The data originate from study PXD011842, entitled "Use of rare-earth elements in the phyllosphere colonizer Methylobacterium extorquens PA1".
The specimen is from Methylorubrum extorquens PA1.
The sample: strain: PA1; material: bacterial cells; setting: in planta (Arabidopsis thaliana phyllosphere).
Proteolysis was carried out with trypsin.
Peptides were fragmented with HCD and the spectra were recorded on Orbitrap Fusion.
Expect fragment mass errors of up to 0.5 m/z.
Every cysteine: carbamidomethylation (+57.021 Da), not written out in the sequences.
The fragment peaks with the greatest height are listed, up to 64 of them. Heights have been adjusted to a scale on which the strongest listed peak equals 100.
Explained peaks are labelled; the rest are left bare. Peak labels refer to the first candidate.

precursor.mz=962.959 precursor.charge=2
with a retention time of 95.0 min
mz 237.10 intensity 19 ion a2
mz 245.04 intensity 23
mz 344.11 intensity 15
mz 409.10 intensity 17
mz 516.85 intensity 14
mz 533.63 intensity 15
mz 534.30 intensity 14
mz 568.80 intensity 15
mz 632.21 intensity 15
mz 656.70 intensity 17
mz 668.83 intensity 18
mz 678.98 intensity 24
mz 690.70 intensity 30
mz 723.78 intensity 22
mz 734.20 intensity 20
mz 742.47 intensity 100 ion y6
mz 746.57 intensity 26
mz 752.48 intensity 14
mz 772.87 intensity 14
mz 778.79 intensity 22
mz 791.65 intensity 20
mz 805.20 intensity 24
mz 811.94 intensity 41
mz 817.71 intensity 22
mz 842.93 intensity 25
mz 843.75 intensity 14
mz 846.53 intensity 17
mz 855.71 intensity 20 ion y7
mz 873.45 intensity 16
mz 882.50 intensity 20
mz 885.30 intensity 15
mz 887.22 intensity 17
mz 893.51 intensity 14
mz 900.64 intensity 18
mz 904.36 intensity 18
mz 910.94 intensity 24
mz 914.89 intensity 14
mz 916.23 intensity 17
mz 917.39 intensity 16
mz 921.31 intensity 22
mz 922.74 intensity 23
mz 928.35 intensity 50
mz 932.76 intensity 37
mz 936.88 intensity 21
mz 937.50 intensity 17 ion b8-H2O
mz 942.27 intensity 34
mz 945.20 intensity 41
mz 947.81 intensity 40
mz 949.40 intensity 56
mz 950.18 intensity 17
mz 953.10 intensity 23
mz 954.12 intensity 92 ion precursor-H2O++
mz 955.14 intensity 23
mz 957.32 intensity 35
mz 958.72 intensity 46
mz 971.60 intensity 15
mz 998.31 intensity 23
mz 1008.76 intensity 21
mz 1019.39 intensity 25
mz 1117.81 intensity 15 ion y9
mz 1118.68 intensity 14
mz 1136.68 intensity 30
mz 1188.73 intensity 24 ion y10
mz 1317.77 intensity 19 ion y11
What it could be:
* TYDEVEAFDLPGNLWR	0.90
Elemental formula: C88H125N21O28; Matched intensity: 19%; Measured neutral mass: 1923.903 Da